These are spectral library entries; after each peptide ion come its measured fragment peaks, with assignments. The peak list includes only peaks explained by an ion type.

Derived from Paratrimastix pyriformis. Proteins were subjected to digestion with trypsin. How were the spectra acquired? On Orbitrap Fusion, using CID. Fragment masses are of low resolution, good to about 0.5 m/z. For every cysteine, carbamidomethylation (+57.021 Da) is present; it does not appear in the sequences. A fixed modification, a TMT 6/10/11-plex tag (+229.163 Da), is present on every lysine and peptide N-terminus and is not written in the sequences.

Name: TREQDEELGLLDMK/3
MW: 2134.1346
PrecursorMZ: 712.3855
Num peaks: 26
376.3 189 y_1
430.3 467 b_5^2
494.8 141 b_6^2
507.4 694 y_2
508.5 49 y_2 isotope
559.4 350 b_7^2
604.3 43 y_3-18
615.9 303 b_8^2
622.3 592 y_3
623.3 83 y_3 isotope
644.3 710 b_9^2
701.0 803 b_10^2
735.4 391 y_4
736.5 53 y_4 isotope
757.5 460 b_11^2
815.1 999 b_12^2
848.7 86 y_5
859.4 40 b_5
880.6 89 b_13^2
905.7 204 y_6
1018.9 82 y_7
1117.7 53 b_7
1230.7 36 b_8
1276.9 121 y_9
1287.8 70 b_9
1400.9 38 b_10
Confidence: almost certain, 99%

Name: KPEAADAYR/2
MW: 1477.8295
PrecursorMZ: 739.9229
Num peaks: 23
338.3 15 y_2
392.2 24 y_3-17
409.3 778 y_3
410.1 57 y_3 isotope
524.2 29 y_4
535.8 206 b_6^2
559.4 114 a_1
571.3 142 b_7^2
587.3 649 b_1
588.4 57 b_1 isotope
652.8 133 b_8^2
666.2 239 y_6
667.1 31 y_6 isotope
730.7 146 parent-18^2
785.6 33 a_3
813.6 229 b_3
884.5 24 b_4
892.5 734 y_8
955.6 33 b_5
1070.8 999 b_6
1141.8 38 b_7
1304.8 139 b_8
1305.8 22 b_8 isotope
Confidence: almost certain, 99%

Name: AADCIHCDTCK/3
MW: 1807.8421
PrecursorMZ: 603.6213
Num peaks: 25
376.4 187 y_1
447.8 128 y_5-18^2
449.3 590 b_6^2
456.7 83 y_5^2
487.3 406 b_3
525.4 778 y_6^2
529.3 345 b_7^2
536.3 271 y_2
582.1 94 y_7^2
586.8 840 b_8^2
597.7 576 parent-18^3
628.3 177 b_9-18^2
637.3 516 b_9^2 or y_3
647.4 404 b_4
661.9 432 y_8^2
734.3 54 y_4-18
752.4 568 y_4
753.4 80 y_4 isotope
755.0 86 y_10^2
760.4 999 b_5
897.5 144 b_6
912.5 817 y_5
913.6 206 y_5 isotope
1049.6 124 y_6
1050.6 58 y_6 isotope
Confidence: almost certain, 99%

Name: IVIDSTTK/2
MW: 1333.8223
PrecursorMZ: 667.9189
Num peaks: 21
315.3 380 a_1
343.3 789 b_1
376.3 357 y_1
414.3 104 a_2
442.3 999 b_2
447.4 75 y_6^2
477.3 361 y_2
527.4 70 a_3
555.5 699 b_3
560.3 43 y_3-18
561.3 44 y_3-17
578.3 191 y_3
647.4 270 y_4-18
652.4 56 b_4-18
658.9 512 parent-18^2
757.4 104 b_5
780.4 713 y_5
781.5 44 y_5 isotope
858.4 112 b_6
893.6 688 y_6
992.6 885 y_7
Confidence: almost certain, 99%

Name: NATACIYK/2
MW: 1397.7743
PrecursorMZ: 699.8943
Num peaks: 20
344.2 222 b_1
376.3 243 y_1
387.3 126 a_2
415.3 230 b_2
516.3 223 b_3
539.3 424 y_2
559.4 56 a_4
569.3 37 b_4-18
587.3 177 b_4
652.4 178 y_3
691.1 999 parent-18^2
747.3 198 b_5
812.6 370 y_4
860.4 220 b_6
861.6 36 b_6 isotope
883.6 374 y_5
984.4 267 y_6
1023.5 192 b_7
1055.6 173 y_7
1056.5 71 y_7 isotope
Confidence: almost certain, 99%